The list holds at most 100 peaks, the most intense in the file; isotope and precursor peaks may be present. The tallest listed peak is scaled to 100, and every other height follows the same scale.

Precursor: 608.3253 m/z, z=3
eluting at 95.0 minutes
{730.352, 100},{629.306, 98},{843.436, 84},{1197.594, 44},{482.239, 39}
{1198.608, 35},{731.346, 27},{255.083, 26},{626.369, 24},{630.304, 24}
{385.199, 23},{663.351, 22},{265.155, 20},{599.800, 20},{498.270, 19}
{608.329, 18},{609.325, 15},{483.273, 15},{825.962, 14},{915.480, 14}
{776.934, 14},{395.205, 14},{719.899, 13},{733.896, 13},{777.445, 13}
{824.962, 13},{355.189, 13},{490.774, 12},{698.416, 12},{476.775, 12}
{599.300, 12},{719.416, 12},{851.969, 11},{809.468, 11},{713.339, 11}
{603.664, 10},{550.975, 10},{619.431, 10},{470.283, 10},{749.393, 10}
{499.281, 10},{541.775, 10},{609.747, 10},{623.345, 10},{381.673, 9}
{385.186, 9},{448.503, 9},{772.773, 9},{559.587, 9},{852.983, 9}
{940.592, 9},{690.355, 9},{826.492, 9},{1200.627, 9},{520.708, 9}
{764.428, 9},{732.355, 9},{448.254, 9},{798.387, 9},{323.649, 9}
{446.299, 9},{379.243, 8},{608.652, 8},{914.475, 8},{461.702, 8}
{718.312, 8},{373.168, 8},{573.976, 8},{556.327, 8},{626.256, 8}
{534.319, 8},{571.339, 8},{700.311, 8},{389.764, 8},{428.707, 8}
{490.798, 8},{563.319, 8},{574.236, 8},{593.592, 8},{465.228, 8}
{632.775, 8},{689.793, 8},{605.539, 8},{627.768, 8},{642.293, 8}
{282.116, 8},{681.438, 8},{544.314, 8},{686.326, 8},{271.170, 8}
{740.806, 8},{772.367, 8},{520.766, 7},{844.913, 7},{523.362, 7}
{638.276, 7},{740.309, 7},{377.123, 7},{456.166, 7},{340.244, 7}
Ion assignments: 395.205 [y3], 482.239 [y4], 629.306 [y5], 730.352 [y6], 843.436 [y7], 914.475 [y8], 1197.594 [y10], 599.300 [y10^2], 663.351 [y11^2], 719.899 [y12^2], 824.962 [y14^2], 385.186 [b3], 498.270 [b4], 626.369 [b5], 490.774 [b8^2], 713.339 [y6-NH3], 541.775 [y9-H2O^2], 470.283 [a4], 608.329 [precursor^3], 483.273 [internal-KPWA], 630.304 [y5 13C], 1198.608 [y10 13C]
Assignment: C(pam)PLLKPWALTFSYGR (high)
Mods: propionamide on C1
Mass error: -3.2 ppm
Bond coverage: 10 of 14
From protein: Fructose-bisphosphate aldolase A (ALDOA, P04075)
Measured neutral mass: 1821.954 Da
Residues whose order the peaks leave open: P2-L3, P6-W7, Y13-R15

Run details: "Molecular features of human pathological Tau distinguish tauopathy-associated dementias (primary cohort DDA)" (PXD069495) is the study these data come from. Sample species: Homo sapiens. Cleaved with trypsin. Instrument: timsTOF Pro.